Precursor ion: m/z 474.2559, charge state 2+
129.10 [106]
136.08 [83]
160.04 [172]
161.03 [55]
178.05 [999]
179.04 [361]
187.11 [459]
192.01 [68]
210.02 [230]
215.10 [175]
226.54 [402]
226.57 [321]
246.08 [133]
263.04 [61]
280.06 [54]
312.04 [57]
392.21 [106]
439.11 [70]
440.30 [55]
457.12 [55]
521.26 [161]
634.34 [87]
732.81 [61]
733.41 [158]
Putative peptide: DVVIESTGK
Assignment confidence: 99%
Molecular formula: C40H70N10O16; Mass error: +0.1 ppm; Share of listed intensity explained: 28%; Bonds covered: 4 of 8; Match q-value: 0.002; Observed mass: 946.497 Da; Peptide ends: one end was not made by the enzyme; Residues the ladder does not order: D1-V2, S6-K9
Assignments:
mz,ion
187.11,a(2)
215.10,b(2)
521.26,y(5)
733.41,y(7)
392.21,y(4)
129.10,y(1)-H2O
634.34,y(6)

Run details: The sample under study is from Fervidobacterium changbaicum. The sample: strain: CBS-1; genome: CP026721. Proteolysis: trypsin. Source instrument: Orbitrap Exploris 480.